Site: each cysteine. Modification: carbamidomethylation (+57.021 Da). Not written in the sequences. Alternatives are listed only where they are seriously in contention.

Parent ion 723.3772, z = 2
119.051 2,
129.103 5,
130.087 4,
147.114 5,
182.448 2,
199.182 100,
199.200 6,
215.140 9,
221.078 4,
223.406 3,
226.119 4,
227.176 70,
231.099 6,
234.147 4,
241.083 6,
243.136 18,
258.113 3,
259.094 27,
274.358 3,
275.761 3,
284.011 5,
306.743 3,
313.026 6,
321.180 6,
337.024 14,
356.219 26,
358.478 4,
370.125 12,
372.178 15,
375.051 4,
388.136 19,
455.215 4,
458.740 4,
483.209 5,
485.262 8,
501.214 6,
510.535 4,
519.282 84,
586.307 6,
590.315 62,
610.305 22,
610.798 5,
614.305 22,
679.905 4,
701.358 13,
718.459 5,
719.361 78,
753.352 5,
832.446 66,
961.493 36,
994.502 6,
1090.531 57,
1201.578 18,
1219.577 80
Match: LLEEEIQ[Deamidated]APTSSK
ID confidence: 99%
Modified residues: deamidation on Q7
Elemental formula: C62H104N14O25
Monoisotopic mass: 1444.7297 Da
Share of listed intensity explained: 86%
Bond coverage: 10 of 12
Organism: Homo sapiens
Stretches of unproven order: P9-T10
Interpreted peaks:
* 129.103 = y1-H2O
* 130.087 = y1-NH3
* 147.114 = y1
* 199.182 = a2
* 215.140 = internal LE-CO
* 227.176 = b2
* 231.099 = internal EE-CO
* 234.147 = y2
* 241.083 = internal EE-H2O
* 243.136 = internal LE
* 259.094 = internal EE
* 321.180 = y3
* 356.219 = b3
* 370.125 = internal EEE-H2O
* 372.178 = internal LEE
* 388.136 = internal EEE
* 485.262 = b4
* 519.282 = y5
* 590.315 = y6
* 614.305 = b5
* 701.358 = y7-H2O
* 719.361 = y7
* 832.446 = y8
* 961.493 = y9
* 1090.531 = y10
* 1201.578 = y11-H2O
* 1219.577 = y11

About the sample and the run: The origin of the sample is Homo sapiens. The proteins underwent trypsin digestion. Acquired with HCD fragmentation.